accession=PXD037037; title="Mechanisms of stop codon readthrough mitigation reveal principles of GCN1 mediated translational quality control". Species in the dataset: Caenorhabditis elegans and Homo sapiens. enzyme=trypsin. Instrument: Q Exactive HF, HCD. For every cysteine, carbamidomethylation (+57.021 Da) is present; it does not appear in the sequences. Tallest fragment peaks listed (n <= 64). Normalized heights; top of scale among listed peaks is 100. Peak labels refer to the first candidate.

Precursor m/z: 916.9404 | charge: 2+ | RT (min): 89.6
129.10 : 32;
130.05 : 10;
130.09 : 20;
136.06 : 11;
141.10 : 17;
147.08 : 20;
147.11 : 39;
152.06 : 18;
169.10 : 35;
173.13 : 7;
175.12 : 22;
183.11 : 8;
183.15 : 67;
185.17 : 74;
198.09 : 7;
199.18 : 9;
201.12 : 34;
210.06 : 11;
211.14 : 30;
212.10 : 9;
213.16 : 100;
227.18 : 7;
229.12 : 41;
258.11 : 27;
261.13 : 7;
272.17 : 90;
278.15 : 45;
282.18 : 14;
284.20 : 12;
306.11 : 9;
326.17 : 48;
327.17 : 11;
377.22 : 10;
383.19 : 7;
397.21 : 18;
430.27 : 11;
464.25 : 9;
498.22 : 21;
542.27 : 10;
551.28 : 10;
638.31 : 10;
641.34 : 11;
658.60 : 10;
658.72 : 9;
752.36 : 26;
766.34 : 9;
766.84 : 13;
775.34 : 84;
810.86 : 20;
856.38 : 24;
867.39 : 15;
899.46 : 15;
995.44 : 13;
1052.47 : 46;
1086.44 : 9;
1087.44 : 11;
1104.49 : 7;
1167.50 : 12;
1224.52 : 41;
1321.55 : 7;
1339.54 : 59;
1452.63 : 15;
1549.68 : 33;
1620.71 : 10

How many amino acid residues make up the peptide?
18 residues in total.

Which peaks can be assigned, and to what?
147.11 y1 +K | 278.15 y2 +M | 377.22 y3 +V | 464.25 y4 +S | 551.28 y5 +S | 638.31 y6 +S | 752.36 y7 +N | 867.39 y8 +D | 995.44 y9 +Q | 498.22 y9^2 | 1052.47 y10 +G | 1167.50 y11 +D | 1224.52 y12 +G | 1339.54 y13 +D | 1452.63 y14 +L | 1549.68 y15 +P | 775.34 y15^2 | 1620.71 y16 +A | 810.86 y16^2 | 213.16 b2 +LV | 284.20 b3 +A | 129.10 y1-18 | 130.09 y1-17 | 261.13 y2-17 | 766.34 y15-18^2 | 766.84 y15-17^2 | 185.17 a2 | 141.10 int AP-28 | 169.10 int AP | 183.15 int PL-28 | 201.12 int LD-28 | 211.14 int PL | 229.12 int LD | 282.18 int APL | 326.17 int PLD | 383.19 int PLDG | 397.21 int APLD

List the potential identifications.
LVAPLDGDGQDNSSSVMK, probability 99%

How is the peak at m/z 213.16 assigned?
m/z 213.16 = b2; the first 2 residues (LV), charge 1+.

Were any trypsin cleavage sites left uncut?
No site was missed.